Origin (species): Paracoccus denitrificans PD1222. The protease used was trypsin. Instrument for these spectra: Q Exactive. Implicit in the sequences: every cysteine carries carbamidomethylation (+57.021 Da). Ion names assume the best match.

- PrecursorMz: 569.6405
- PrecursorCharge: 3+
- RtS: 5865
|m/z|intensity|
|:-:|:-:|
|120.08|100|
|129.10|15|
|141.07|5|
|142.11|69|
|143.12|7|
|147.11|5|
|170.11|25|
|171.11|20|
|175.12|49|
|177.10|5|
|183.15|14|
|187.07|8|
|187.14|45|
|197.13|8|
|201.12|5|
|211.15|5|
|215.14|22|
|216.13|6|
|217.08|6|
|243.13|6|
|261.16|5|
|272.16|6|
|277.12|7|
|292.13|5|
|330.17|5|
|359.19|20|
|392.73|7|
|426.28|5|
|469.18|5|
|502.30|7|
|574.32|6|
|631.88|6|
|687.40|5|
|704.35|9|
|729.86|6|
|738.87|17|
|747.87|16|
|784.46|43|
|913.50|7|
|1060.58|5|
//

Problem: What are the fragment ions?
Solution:
y1 +K: 147.11
y3 +PD: 359.19
y5 +SK: 574.32
y6 +L: 687.40
y7 +P: 784.46
y7^2: 392.73
y8 +E: 913.50
b2 +LG: 171.11
y1-18: 129.10
a2: 143.12
internal GFS: 292.13
internal SEL: 330.17
imm. F: 120.08

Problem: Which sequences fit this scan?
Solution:
1. LGFSELFEPLSKPDK (prob. 99%)

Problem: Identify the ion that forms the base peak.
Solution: The signal at m/z 120.08 is annotated imm. F: the immonium ion of phenylalanine.